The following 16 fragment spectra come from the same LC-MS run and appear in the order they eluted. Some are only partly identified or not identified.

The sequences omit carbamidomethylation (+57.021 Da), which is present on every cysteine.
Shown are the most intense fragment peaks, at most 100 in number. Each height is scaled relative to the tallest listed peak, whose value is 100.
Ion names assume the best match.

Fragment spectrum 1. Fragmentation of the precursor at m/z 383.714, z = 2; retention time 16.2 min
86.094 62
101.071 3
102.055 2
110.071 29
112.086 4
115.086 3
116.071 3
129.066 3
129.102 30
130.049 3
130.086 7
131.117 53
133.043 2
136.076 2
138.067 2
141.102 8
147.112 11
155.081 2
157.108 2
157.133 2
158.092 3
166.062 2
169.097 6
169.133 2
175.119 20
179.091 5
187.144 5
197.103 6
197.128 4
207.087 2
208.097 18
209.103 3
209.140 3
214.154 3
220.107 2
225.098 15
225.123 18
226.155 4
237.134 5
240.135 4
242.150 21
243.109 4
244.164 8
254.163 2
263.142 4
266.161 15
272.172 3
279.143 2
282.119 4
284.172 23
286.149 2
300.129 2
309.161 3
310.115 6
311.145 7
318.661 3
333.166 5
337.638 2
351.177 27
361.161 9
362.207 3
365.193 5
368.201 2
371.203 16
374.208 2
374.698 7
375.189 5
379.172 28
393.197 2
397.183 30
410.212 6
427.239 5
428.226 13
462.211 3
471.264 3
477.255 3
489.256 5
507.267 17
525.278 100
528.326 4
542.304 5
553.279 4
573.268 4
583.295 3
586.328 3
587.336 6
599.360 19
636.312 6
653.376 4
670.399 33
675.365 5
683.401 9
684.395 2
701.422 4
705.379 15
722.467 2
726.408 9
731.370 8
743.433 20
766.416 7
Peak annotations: 147.112 (y1), 284.172 (y2), 371.203 (y3), 428.226 (y4), 525.278 (y5), 263.142 (y5^2+), 242.150 (b2), 129.102 (y1-H2O), 130.086 (y1-NH3), 266.161 (y2-H2O), 410.212 (y4-H2O), 507.267 (y5-H2O), 636.312 (y6-NH3), 318.661 (y6-NH3^2+), 225.123 (b2-NH3), 214.154 (a2), 766.416 (prec), 282.119 (int(GSH)), 379.172 (int(PGSH)), 101.071 (immonium Q), 110.071 (immonium H)
Sequence: LQPGSHK (85%)
Mods: none; Explained intensity: 38%; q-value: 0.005; Protein: Uncharacterized protein (g.17160, A0A1B6FQJ2); Order not shown by the fragments: L1-Q2

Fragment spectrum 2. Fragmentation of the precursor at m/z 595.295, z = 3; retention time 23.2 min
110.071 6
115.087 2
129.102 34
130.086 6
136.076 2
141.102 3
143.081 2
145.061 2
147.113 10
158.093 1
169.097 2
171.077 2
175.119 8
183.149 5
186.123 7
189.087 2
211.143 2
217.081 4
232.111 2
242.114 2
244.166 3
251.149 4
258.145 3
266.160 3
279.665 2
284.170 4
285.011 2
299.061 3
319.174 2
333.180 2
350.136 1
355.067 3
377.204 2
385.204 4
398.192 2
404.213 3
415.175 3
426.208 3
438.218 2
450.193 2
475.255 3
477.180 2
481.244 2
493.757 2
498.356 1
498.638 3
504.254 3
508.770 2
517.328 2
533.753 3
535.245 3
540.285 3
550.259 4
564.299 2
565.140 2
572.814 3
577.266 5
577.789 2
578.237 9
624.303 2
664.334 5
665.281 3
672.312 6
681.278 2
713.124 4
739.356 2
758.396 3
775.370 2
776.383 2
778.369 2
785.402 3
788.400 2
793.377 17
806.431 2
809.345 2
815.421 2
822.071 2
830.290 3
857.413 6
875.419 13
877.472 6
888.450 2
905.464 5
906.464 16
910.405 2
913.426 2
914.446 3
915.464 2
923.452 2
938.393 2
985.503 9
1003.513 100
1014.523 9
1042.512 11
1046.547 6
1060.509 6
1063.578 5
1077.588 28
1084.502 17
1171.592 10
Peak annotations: none made
Sequence: unidentified

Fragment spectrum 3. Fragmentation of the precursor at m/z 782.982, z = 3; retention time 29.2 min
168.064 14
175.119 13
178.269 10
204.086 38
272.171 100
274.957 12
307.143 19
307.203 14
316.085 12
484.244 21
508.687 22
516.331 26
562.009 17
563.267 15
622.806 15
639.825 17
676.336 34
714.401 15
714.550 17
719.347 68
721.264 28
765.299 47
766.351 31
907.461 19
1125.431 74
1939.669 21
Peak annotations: none made
Sequence: no peptide assigned

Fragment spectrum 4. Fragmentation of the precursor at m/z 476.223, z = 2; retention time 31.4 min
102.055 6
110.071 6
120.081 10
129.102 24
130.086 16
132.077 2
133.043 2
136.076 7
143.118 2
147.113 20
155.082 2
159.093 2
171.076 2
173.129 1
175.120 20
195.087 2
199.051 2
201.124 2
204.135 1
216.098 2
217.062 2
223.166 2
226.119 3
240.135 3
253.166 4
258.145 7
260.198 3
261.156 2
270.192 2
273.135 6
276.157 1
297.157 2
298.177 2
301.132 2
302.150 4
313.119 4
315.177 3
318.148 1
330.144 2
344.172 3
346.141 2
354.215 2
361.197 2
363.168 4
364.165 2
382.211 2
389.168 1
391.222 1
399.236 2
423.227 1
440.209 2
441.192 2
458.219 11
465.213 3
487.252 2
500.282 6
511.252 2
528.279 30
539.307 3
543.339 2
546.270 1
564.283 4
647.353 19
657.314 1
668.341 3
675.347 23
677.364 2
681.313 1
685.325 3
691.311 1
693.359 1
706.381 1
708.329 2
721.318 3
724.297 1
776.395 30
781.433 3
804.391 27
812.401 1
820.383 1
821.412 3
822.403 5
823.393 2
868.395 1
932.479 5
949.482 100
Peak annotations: 147.113 (y1), 204.135 (y2), 364.165 (y3), 465.213 (y4), 564.283 (y5), 677.364 (y6), 129.102 (y1-H2O), 130.086 (y1-NH3), 546.270 (y5-H2O), 133.043 (immonium C(cam))
Sequence: NCIVTCGK (90%)
Mods: only the fixed ones; Explained intensity: 15%; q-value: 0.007; Order not shown by the fragments: N1-C2
Likely interfering peptide: LREEFEK, charge 2, m/z 475.75; its peaks: 270.192 (b2), 276.157 (y2), 399.236 (b3), 423.227 (y3), 528.279 (b4), 675.347 (b5), 681.313 (y5), 804.391 (b6)

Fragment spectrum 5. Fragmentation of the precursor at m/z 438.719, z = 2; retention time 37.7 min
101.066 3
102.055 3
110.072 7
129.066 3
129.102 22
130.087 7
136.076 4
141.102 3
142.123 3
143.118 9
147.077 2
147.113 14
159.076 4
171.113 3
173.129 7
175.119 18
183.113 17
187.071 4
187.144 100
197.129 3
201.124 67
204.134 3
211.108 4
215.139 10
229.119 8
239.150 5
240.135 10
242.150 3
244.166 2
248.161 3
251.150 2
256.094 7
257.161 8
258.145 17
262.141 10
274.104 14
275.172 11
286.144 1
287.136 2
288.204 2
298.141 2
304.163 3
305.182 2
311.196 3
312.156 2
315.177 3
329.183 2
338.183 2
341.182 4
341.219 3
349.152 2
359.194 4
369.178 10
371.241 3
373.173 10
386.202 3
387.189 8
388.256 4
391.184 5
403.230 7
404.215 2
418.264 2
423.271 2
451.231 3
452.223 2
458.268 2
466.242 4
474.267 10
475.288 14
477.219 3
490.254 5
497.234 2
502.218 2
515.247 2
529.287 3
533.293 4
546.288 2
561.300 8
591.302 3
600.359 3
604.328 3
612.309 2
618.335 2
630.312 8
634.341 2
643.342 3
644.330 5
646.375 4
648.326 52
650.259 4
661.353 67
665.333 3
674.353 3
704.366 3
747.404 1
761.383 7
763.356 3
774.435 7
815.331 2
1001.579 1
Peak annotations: 147.113 (y1), 262.141 (y2), 391.184 (y3), 490.254 (y4), 591.302 (y5), 648.326 (y6), 229.119 (b2), 286.144 (b3), 387.189 (b4), 129.102 (y1-H2O), 130.087 (y1-NH3), 373.173 (y3-H2O), 630.312 (y6-H2O), 211.108 (b2-H2O), 369.178 (b4-H2O), 201.124 (a2), 258.145 (a3), 359.194 (a4), 102.055 (immonium E)
Sequence: DLGTVEDK (95%)
Mods: none; Explained intensity: 34%; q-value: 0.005; Protein: DUF4795 domain-containing protein (g.27942, A0A1B6GVF0); Order not shown by the fragments: D1-L2

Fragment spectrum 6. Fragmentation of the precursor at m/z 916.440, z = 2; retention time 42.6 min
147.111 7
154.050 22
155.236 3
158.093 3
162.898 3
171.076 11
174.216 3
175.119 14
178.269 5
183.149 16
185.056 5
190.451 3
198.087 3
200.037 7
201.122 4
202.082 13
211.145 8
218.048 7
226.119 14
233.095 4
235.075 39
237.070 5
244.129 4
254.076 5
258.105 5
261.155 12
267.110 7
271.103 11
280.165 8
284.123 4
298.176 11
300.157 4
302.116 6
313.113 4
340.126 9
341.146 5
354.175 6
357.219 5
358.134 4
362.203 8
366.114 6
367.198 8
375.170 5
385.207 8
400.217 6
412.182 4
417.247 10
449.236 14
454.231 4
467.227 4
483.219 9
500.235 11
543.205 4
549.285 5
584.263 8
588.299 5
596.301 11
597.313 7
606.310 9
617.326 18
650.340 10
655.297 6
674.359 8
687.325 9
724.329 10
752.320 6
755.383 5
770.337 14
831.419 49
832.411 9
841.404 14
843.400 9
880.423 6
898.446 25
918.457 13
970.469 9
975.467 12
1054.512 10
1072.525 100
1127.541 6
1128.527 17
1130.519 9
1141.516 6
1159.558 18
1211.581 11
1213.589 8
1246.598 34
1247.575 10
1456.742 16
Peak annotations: 147.111 (y1), 606.310 (y5), 831.419 (y7), 918.457 (y8), 975.467 (y9), 1072.525 (y10), 1159.558 (y11), 1246.598 (y12), 1456.742 (y14), 202.082 (b2), 588.299 (y5-H2O), 1054.512 (y10-H2O), 185.056 (b2-NH3), 271.103 (b3-H2O), 358.134 (b4-H2O), 655.297 (b7-H2O), 280.165 (int(SPL-H2O)), 298.176 (int(SPL)), 354.175 (int(PQQ)), 385.207 (int(SSPL)), 467.227 (int(PGSPQ)), 483.219 (int(PQQE)), 584.263 (int(PQQET))
Sequence: SNSSPLSSPGSPQQETTK (99%)
Mods: none; Explained intensity: 40%; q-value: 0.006; Protein: Fibronectin type-III domain-containing protein (g.1622, A0A1B6EI36); Order not shown by the fragments: S1-N2, P5-L6, P12-Q13, Q14-T17

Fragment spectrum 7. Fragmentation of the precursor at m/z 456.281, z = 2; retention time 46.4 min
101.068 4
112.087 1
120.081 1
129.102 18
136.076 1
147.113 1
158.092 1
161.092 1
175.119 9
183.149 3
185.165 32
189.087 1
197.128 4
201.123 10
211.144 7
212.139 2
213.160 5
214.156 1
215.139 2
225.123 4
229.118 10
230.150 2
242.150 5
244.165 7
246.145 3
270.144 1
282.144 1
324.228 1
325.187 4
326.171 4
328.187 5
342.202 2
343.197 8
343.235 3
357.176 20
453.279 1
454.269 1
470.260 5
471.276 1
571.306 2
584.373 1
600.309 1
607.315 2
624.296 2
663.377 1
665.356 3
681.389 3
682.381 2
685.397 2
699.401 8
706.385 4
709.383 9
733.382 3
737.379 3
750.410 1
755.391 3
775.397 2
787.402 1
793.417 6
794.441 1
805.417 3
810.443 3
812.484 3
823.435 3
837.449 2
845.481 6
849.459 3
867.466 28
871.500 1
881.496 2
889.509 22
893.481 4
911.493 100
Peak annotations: 147.113 (y1), 244.165 (y2), 343.235 (y3), 699.401 (y7), 812.484 (y8), 213.160 (b2), 342.202 (b3), 129.102 (y1-H2O), 681.389 (y7-H2O), 682.381 (y7-NH3), 185.165 (a2)
Sequence: VLEGGLVPK (80%)

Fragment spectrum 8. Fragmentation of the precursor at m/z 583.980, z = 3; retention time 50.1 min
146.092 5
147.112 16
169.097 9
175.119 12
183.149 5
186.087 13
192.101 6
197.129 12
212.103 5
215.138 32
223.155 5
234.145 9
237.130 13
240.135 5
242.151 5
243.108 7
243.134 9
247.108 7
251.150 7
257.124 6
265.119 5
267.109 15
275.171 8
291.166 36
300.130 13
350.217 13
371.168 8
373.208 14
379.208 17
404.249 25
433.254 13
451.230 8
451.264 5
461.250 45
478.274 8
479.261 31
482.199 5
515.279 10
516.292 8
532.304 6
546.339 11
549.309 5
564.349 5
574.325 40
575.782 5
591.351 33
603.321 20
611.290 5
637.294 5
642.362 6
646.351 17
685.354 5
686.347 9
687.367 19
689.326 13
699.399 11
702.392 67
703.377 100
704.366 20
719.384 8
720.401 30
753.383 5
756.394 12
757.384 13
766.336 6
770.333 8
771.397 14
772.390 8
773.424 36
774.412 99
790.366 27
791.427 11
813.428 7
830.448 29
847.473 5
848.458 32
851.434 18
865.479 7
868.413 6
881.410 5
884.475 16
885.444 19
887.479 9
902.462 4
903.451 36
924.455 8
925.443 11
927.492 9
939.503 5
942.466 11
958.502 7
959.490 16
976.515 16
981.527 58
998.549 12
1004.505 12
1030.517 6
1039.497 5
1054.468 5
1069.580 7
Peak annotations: none made
Sequence: no peptide assigned
A peptide near this m/z would explain some peaks: HETSSLDKFTSGVANR, charge 3, m/z 583.62; its peaks: 175.119 (y1), 267.109 (b2), 516.292 (y5), 603.321 (y6), 704.366 (y7), 770.333 (b7), 851.434 (y8)

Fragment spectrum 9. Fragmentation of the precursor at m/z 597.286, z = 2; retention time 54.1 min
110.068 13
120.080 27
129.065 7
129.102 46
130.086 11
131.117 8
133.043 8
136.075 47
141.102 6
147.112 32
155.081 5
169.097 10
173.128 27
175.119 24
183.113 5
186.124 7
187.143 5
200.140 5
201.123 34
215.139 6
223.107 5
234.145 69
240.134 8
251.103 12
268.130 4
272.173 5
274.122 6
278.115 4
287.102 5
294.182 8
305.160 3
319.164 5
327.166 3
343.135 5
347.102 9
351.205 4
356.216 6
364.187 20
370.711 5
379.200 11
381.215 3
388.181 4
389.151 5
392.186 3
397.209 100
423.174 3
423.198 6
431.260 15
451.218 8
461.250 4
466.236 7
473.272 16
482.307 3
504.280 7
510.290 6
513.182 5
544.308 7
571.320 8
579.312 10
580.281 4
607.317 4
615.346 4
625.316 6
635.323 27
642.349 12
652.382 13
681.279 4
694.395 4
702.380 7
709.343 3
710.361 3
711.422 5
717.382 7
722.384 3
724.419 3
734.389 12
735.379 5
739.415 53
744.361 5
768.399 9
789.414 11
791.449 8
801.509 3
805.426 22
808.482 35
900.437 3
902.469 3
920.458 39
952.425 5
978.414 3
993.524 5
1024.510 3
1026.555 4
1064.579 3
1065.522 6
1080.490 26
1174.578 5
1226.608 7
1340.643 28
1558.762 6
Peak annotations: none made
Sequence: no confident match

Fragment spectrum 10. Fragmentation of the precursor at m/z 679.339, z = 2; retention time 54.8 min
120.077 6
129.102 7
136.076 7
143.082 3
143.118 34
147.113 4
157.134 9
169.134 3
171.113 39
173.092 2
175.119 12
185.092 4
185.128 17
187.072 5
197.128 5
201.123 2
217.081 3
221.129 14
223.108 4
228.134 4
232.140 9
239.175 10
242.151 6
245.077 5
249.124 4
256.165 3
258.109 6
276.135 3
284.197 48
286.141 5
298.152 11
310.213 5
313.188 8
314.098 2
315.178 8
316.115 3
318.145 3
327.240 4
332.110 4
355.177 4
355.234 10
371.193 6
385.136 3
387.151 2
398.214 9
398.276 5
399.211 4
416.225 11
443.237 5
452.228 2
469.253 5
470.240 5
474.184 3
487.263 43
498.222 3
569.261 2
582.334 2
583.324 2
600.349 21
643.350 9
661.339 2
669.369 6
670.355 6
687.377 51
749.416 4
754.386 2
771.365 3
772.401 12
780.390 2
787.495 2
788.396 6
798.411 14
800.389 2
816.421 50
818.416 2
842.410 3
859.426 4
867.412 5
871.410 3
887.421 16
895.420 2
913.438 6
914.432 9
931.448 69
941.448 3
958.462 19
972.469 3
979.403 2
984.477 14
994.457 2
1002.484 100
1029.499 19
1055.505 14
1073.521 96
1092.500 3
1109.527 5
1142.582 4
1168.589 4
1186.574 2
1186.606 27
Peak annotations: none made
Sequence: none found

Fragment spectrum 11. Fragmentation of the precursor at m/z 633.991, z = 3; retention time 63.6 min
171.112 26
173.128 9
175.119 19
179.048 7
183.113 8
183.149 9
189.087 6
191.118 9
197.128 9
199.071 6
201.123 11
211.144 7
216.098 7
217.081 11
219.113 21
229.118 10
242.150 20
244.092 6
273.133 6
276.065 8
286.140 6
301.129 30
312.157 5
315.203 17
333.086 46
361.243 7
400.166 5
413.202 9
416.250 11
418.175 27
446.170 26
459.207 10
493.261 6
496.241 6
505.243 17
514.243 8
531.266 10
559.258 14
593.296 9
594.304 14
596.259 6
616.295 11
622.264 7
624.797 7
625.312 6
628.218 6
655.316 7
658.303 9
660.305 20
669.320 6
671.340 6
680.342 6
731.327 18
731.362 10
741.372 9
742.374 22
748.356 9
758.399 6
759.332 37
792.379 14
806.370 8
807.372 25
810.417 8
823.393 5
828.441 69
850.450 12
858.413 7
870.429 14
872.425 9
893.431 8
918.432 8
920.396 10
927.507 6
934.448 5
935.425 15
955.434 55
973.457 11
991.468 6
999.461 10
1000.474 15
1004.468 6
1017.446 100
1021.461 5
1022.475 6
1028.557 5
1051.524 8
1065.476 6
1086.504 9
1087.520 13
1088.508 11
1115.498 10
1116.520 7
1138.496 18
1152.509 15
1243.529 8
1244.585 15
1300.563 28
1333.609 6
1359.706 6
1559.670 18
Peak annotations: 315.203 (y3), 416.250 (y4), 828.441 (y8), 927.507 (y9), 1028.557 (y10), 301.129 (b2), 622.264 (b5), 759.332 (b6), 973.457 (b8), 201.123 (y2-NH3), 514.243 (y5-NH3), 955.434 (b8-H2O), 273.133 (a2), 731.327 (a6), 413.202 (int(PSLD))
Sequence: YHYTGHLTVPSLDTPAK (85%)
Mods: none; Explained intensity: 23%; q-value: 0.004; Protein: Lipocalin/cytosolic fatty-acid binding domain-containing protein (g.17698, A0A1B6GWE0); Order not shown by the fragments: Y1-H2, Y3-G5, P10-D13, P15-K17
Likely interfering peptide: AVAVAGMGPEPGDDQDKDK, charge 3, m/z 633.96; its peaks: 171.112 (b2), 242.150 (b3), 920.396 (y8), 1017.446 (y9), 1300.563 (y12), 1559.670 (y15)

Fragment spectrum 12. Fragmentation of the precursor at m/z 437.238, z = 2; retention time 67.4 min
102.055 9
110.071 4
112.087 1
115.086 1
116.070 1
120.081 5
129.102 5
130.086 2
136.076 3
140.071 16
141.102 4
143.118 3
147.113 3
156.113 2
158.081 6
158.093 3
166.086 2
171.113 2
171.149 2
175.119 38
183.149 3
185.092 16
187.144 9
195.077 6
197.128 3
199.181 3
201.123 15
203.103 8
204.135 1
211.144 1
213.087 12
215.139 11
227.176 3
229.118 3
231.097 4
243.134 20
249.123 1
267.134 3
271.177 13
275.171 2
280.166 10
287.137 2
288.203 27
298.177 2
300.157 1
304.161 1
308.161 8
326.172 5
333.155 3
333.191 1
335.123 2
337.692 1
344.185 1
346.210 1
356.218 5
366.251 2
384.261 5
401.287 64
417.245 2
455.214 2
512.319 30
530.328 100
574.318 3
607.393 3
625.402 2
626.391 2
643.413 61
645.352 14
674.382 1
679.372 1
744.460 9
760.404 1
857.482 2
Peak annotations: 175.119 (y1), 304.161 (y2), 417.245 (y3), 530.328 (y4), 645.352 (y5), 229.118 (b2), 158.093 (y1-NH3), 287.137 (y2-NH3), 512.319 (y4-H2O), 201.123 (a2), 356.218 (int(LIE)), 102.055 (immonium E), 112.087 (immonium R-NH3)
Sequence: DIDLIER (70%)

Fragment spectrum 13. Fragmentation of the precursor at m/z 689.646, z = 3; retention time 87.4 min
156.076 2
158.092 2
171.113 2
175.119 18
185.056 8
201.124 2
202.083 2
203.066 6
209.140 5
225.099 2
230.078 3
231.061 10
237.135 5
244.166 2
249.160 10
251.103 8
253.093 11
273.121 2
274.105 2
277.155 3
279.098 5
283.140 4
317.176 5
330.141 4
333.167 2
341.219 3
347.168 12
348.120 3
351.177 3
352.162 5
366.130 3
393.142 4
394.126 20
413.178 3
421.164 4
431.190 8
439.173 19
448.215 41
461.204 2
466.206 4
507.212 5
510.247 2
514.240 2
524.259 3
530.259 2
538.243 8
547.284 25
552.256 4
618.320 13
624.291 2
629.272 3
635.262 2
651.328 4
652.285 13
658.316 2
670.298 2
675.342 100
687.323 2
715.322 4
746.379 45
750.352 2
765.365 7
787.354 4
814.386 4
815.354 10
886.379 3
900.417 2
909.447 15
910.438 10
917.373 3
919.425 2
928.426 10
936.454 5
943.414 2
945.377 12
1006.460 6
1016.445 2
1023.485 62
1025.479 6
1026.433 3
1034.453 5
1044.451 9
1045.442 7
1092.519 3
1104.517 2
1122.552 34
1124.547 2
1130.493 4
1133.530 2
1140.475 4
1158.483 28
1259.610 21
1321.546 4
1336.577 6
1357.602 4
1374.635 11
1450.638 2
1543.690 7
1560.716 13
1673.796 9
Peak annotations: none made
Sequence: unidentified
A peptide near this m/z would explain some peaks: NDYIWDHVNYAGAVTGDR, charge 3, m/z 689.32; its peaks: 175.119 (y1), 230.078 (b2), 347.168 (y3), 393.142 (b3), 448.215 (y4), 547.284 (y5), 618.320 (y6), 675.342 (y7), 746.379 (y8), 909.447 (y9), 1023.485 (y10), 1122.552 (y11), 1259.610 (y12), 1374.635 (y13), 1560.716 (y14), 1673.796 (y15)

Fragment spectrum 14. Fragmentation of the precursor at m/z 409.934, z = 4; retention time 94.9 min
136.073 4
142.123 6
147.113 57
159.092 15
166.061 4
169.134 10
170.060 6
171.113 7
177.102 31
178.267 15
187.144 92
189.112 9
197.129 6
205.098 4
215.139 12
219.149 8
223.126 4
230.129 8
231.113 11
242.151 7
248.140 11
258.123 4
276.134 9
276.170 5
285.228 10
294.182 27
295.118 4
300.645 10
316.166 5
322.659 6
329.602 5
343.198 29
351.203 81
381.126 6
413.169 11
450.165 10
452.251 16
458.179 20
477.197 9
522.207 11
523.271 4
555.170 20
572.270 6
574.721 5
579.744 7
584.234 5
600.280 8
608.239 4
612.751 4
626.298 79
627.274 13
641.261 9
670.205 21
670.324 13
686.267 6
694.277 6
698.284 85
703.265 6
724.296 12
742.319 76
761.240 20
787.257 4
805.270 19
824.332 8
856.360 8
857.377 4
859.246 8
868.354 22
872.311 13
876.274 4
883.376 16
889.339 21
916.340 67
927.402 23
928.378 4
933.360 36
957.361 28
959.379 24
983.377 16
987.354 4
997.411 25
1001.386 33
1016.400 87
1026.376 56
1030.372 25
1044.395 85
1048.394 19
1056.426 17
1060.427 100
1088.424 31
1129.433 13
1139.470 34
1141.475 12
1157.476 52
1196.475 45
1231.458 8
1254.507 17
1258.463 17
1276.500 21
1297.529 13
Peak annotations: none made
Sequence: unknown

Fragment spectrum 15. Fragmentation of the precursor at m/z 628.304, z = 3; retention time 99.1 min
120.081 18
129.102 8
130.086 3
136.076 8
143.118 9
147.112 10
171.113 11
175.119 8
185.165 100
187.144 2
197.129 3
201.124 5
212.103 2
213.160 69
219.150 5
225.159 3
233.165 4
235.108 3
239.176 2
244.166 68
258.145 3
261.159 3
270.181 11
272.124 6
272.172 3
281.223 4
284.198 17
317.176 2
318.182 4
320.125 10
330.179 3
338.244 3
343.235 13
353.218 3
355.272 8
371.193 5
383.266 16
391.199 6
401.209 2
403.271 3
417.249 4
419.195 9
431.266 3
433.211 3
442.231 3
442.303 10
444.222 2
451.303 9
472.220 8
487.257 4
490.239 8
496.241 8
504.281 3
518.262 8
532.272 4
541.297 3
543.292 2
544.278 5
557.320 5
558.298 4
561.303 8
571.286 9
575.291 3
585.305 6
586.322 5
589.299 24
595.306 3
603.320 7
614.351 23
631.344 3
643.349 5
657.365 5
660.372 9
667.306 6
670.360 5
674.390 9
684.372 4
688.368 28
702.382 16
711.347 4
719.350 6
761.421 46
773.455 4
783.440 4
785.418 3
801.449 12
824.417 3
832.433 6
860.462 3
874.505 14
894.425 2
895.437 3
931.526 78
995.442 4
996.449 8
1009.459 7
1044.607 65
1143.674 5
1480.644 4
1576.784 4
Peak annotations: none made
Sequence: no peptide assigned
A peptide near this m/z would explain some peaks: IVIGLFGDVVPK, charge 2, m/z 628.88; its peaks: 147.112 (y1), 213.160 (b2), 244.166 (y2), 343.235 (y3), 383.266 (b4), 442.303 (y4), 614.351 (y6), 761.421 (y7), 874.505 (y8), 931.526 (y9), 1044.607 (y10), 1143.674 (y11)

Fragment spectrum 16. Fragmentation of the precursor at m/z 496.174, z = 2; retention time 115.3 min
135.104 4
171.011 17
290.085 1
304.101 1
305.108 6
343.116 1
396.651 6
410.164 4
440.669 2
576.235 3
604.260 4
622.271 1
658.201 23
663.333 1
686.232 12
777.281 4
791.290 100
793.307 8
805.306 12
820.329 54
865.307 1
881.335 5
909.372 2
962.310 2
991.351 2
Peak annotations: none made
Sequence: no peptide assigned

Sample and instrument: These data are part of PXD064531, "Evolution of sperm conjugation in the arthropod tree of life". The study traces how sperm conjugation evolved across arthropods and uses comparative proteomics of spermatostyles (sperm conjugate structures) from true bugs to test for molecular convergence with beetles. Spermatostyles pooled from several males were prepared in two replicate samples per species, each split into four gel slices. Conditions of this sample: organism: Cuerna striata; material: spermatostyles (pooled from several males); extract: SDS-PAGE gel slice, in-gel tryptic digest; fraction: gel slice 3. Digestion protease: trypsin. Acquisition was done on Orbitrap Fusion Lumos.